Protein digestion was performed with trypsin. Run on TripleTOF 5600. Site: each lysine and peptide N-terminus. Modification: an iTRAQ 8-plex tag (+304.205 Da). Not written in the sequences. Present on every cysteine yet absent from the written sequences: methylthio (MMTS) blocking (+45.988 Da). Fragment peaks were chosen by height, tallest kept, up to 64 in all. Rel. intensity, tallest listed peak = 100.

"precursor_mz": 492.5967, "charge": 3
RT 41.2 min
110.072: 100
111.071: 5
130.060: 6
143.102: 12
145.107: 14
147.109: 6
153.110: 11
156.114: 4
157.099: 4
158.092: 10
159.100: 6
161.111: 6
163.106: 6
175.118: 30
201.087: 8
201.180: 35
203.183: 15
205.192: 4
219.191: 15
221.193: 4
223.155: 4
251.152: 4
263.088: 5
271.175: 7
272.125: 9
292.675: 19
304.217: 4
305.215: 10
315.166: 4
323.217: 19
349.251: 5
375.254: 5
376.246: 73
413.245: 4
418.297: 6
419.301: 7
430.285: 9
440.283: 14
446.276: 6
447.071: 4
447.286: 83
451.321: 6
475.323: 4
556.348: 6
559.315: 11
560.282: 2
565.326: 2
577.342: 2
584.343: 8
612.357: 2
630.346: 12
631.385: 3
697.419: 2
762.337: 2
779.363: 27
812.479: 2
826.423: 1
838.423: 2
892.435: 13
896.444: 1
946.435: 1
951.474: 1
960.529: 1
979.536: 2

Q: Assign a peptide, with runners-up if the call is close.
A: AAHLCAEAALR (confidence 99%)

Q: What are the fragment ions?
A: 110.072 [imm. H], 158.092 [y1-NH3], 175.118 [y1], 201.087 [int AE], 223.155 [int HL-CO], 251.152 [int HL], 263.088 [int LC], 271.175 [y2-NH3], 272.125 [int AEA], 292.675 [b3++], 376.246 [b1], 413.245 [y4-NH3], 430.285 [y4], 447.286 [b2], 556.348 [a3], 559.315 [y5], 584.343 [b3], 612.357 [y6-H2O], 630.346 [y6], 697.419 [b4], 762.337 [y7-NH3], 779.363 [y7], 892.435 [y8]

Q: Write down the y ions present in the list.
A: y1, y4, y5, y6, y7 and y8.

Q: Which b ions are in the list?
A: b1, b2, b3 and b4.